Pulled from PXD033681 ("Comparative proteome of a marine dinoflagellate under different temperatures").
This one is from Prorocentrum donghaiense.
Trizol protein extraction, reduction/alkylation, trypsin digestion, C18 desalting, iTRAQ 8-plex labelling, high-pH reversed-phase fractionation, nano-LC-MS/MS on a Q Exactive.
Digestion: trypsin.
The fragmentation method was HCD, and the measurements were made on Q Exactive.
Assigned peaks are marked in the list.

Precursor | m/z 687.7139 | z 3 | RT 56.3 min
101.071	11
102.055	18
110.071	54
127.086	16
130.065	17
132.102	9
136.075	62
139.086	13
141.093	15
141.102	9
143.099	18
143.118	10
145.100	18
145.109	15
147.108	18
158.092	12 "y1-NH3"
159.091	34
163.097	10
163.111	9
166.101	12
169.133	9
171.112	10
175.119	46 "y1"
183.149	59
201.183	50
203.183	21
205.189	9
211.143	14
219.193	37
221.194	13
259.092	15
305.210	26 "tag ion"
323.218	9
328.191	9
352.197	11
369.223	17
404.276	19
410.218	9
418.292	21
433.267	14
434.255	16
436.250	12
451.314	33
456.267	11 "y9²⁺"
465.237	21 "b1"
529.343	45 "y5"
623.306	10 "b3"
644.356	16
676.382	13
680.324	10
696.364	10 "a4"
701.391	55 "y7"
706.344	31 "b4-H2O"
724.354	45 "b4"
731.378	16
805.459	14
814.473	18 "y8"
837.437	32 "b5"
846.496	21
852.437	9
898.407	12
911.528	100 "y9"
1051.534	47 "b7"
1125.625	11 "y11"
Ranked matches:
* [+304.2054]-C[+57.0215]TGTIVDVPIGDALLGR (confident, 99%)
Precursor mass error: -2.1 ppm
Matched intensity: 37%
Observed mass: 2060.120 Da
Order not shown by the fragments: T2-G3, G11-D12, A13-G16